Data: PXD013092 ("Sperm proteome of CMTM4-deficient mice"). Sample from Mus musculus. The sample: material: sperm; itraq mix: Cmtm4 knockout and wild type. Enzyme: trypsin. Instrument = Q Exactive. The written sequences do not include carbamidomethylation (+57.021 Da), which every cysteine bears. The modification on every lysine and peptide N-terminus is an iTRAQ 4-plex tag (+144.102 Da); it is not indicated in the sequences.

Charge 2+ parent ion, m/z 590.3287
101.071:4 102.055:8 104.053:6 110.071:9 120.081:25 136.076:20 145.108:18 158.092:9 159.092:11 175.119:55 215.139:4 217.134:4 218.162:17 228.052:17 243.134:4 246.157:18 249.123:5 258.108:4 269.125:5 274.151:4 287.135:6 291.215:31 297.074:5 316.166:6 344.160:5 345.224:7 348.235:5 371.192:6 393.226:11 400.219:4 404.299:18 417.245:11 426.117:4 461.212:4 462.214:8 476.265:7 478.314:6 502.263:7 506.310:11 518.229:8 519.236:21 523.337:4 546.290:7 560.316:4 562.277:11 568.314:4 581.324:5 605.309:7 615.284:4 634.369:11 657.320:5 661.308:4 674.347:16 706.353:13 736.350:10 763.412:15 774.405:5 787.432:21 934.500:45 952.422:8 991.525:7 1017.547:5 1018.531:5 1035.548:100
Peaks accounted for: 175.119 [y(1)], 417.245 [y(3)], 546.290 [y(4)], 674.347 [y(5)], 787.432 [y(6)], 934.500 [y(7)], 246.157 [b(1)], 393.226 [b(2)], 506.310 [b(3)], 634.369 [b(4)], 763.412 [b(5)], 158.092 [y(1)-NH3], 287.135 [y(2)-NH3], 400.219 [y(3)-NH3], 657.320 [y(5)-NH3], 218.162 [a(1)], 478.314 [a(3)], 581.324 [precursor-H2O 2+], 371.192 [internal LQE], 101.071 [Imm-Q], 102.055 [Imm-E], 120.081 [Imm-F], 145.108 [tag ion]
Best hit: TFLQELER (confidence 99%)
Modified residues: only the fixed ones | Theoretical neutral mass: 1178.6417 Da | Error: +1.0 ppm | Bond coverage: 6 of 7 | Organism: Mus musculus | Residues the ladder does not order: L6-E7